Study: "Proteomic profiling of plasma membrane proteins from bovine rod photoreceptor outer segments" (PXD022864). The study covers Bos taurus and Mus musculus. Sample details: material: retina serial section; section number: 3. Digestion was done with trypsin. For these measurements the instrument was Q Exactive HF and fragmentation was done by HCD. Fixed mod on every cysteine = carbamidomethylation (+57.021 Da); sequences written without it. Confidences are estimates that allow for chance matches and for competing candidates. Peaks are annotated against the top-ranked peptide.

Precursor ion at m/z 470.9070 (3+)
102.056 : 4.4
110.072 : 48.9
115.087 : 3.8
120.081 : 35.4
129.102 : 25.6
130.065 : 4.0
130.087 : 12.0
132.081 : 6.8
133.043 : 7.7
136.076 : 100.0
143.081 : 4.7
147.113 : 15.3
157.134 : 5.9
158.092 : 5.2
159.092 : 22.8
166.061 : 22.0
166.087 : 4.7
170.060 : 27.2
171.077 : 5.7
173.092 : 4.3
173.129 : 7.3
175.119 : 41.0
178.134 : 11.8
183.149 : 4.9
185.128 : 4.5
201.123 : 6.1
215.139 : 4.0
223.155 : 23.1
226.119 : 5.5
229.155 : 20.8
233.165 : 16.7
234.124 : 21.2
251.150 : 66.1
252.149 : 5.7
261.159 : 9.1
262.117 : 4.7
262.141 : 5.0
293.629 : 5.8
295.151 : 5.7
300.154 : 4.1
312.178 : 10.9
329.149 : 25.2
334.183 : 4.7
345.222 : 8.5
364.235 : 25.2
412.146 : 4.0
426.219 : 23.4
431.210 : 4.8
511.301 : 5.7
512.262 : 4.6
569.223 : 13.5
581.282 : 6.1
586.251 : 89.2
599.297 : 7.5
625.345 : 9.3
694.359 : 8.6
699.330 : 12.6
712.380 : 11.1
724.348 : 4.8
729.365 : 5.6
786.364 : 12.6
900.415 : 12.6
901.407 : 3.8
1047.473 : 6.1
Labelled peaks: 175.12 = y1 +R, 312.18 = y2 +H, 426.22 = y3 +N, 586.25 = y4 +C, 293.63 = y4^2, 699.33 = y5 +I, 786.36 = y6 +S, 900.42 = y7 +N, 1047.47 = y8 +F, 251.15 = b2 +LH, 364.24 = b3 +L, 511.30 = b4 +F, 625.35 = b5 +N, 712.38 = b6 +S, 158.09 = y1-17, 295.15 = y2-17, 569.22 = y4-17, 694.36 = b6-18, 223.16 = a2, 173.13 = internal-SI-28, 201.12 = internal-SI, 233.17 = internal-LF-28, 234.12 = internal-FN-28, 261.16 = internal-LF, 262.12 = internal-FN, 512.26 = internal-HLFN, 110.07 = H immonium, 120.08 = F immonium, 133.04 = C(cam) immonium
Match: LHLFNSICNHR - firm, 99%
Molecular formula: C61H95N21O16S; Theoretical neutral mass: 1409.6986 Da; Matched intensity: 57%; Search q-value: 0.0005; Neutral mass: 1409.699 Da; Cleavage: one end was not made by the enzyme; Order not fixed by the main ion series: L1-H2